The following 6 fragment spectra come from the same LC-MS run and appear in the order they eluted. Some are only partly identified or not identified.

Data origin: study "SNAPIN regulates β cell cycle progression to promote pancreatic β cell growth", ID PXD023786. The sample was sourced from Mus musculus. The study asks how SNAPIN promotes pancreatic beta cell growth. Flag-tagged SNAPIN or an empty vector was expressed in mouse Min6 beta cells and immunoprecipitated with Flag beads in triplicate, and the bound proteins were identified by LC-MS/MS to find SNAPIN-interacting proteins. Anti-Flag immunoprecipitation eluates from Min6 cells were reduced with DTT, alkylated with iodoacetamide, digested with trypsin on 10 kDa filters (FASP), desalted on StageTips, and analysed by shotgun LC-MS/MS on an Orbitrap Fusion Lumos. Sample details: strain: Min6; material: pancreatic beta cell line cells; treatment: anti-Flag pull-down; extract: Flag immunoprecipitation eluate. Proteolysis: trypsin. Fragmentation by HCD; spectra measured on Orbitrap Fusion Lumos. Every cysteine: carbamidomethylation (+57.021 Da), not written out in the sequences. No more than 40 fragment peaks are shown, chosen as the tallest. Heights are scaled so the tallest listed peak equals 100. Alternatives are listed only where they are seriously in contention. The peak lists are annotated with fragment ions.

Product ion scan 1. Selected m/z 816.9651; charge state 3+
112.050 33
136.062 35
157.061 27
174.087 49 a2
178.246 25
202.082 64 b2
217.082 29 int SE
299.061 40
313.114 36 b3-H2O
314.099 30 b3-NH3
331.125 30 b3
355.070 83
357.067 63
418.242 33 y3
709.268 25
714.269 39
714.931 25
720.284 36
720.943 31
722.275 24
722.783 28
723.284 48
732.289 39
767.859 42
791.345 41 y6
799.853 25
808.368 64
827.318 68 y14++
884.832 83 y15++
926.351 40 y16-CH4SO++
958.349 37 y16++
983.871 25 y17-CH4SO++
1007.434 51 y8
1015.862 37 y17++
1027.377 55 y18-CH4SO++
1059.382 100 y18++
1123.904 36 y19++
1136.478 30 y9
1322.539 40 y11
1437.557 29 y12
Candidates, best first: {"NSESDM(ox)DSEDGEESEEEDRDK at M+1": 0.99}
Elemental formula: C90H138N26O52S; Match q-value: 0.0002; Source protein: Myb-binding protein 1A (Mybbp1a, Q7TPV4); Taxon: Mus musculus; Stretches of unproven order: N1-S2, S8-E9, G11-E12, S14-E15, E16-D18, R19-K21

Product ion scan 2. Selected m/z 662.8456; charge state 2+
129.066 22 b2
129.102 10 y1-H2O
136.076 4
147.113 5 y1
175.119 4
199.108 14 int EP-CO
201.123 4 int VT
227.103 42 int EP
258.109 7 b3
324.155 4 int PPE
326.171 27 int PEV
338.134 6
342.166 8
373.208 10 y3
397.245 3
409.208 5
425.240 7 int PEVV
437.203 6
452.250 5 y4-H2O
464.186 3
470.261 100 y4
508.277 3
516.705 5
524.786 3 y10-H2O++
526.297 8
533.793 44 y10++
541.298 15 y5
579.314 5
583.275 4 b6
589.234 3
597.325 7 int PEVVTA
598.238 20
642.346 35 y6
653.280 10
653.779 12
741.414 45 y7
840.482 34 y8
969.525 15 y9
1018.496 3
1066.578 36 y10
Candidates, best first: {"GAEPEVVTAPPEK at M+1": 0.99}
Elemental formula: C58H94N14O21; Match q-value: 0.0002; Source protein: Latent-transforming growth factor beta-binding protein 1 (Ltbp1, Q8CG19); Taxon: Mus musculus; Stretches of unproven order: G1-A2, P11-E12

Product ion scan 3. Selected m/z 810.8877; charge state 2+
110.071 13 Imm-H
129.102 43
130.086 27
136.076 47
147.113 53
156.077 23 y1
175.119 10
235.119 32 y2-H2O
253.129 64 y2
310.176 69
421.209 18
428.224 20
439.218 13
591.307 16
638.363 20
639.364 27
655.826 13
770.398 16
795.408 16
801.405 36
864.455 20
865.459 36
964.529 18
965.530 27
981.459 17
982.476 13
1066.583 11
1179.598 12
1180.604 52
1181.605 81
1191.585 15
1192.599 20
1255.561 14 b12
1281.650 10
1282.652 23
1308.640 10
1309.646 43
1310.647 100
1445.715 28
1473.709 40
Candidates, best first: {"VEM(ox)EDAHTAVVGIPH": 0.50}

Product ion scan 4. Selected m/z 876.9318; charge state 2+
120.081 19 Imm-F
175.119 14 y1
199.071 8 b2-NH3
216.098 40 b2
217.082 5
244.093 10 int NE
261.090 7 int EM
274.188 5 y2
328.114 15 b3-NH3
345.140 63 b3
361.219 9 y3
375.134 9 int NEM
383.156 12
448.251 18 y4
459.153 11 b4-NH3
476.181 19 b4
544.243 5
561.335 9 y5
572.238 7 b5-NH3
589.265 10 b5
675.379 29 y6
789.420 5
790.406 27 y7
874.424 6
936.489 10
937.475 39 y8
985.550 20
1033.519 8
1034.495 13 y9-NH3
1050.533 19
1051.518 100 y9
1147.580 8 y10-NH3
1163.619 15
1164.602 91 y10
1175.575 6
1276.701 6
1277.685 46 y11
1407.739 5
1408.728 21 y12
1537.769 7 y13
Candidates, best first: {"TNEMLLNFN(deam)NLSSVR": 0.95}
Elemental formula: C74H121N21O26S; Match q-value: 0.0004; Source protein: KxDL motif-containing protein 1 (Kxd1, Q80XH1); Taxon: Mus musculus; Stretches of unproven order: T1-N2

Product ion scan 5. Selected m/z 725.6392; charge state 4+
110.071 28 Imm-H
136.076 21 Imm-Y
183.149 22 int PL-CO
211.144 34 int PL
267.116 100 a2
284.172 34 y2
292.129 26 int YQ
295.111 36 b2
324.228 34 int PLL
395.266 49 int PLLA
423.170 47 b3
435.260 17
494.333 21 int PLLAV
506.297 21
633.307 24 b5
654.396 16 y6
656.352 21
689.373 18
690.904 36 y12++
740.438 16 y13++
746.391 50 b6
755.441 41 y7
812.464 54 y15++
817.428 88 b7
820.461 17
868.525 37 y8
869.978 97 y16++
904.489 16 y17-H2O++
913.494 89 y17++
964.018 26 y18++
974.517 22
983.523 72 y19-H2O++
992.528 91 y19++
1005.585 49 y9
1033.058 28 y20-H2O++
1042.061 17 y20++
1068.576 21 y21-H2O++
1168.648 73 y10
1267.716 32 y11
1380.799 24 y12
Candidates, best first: {"MYQPLLAVGTSN(deam)GSVLVYHLTSGLLHK": 0.99}
Elemental formula: C132H211N33O38S; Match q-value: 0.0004; Source protein: WD repeat-containing protein 11 (Wdr11, G5E8J3); Taxon: Mus musculus; Stretches of unproven order: M1-Y2, P4-L5, G13-S14, S22-L25, H26-K27

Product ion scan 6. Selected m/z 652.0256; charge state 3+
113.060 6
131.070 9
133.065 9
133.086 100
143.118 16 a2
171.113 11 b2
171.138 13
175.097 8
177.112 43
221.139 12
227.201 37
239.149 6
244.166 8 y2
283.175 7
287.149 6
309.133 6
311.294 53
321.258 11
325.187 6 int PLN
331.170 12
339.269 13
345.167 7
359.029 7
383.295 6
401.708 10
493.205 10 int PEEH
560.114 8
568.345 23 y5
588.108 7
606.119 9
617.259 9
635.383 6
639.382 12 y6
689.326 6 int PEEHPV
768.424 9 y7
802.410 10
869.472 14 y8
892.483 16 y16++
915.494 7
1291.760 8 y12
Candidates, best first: {"VAPEEHPVLLTEAPLNPK": 0.80, "VAPDEHPILLTEAPLNPK": 0.05}
The fragments do not clearly separate these candidates.